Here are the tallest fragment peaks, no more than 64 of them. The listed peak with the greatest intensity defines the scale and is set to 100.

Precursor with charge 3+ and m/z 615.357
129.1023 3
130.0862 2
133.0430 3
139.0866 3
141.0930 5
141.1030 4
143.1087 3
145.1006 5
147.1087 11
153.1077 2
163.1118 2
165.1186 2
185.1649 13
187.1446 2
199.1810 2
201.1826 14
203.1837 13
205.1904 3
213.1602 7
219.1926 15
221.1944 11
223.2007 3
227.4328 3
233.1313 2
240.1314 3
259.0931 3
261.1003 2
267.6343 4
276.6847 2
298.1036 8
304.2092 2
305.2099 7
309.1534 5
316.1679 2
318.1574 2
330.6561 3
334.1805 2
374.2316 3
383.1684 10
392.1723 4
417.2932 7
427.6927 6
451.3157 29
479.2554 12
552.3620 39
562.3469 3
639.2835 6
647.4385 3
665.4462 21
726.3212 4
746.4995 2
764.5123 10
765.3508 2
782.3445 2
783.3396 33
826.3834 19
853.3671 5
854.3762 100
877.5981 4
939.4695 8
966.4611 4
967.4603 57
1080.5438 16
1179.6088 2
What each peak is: 854.3762 is b5, 967.4603 is b6, 552.3620 is y2, 783.3396 is b4, 451.3157 is y1, 665.4462 is y3, 826.3834 is a5, 1080.5438 is b7, 185.1649 is internal IV-CO, 479.2554 is b1, 764.5123 is y4, 939.4695 is a6, 213.1602 is internal IV, 305.2099 is intact tag, 639.2835 is b2, 877.5981 is y5, 726.3212 is b3, 133.0430 is imm. C(cam), 647.4385 is y3-H2O, 1179.6088 is b8, 276.6847 is y2 2+, 746.4995 is y4-H2O
Best candidate: [+304.2054]-C[+71.0371]C[+57.0215]SGAIIVLTK[+304.2054]
Confidence in the match: 0.90
Modifications: an iTRAQ 8-plex tag on the N-terminus, propionamide on C1, carbamidomethylation on C2 and an iTRAQ 8-plex tag on K11
Elemental formula: C66[13C]14H142N20[15N]2O22S2
Calculated mass: 1843.0521 Da
Bonds covered: 10 of 10
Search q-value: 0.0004
Residues the ladder does not order: none

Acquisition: Sample species: Capra hircus. Conditions of this sample: strain: Anhui white goat; material: ovary; itraq mix: prepubertal and pubertal ovaries. Proteins were subjected to digestion with trypsin. MS instrument: Q Exactive HF.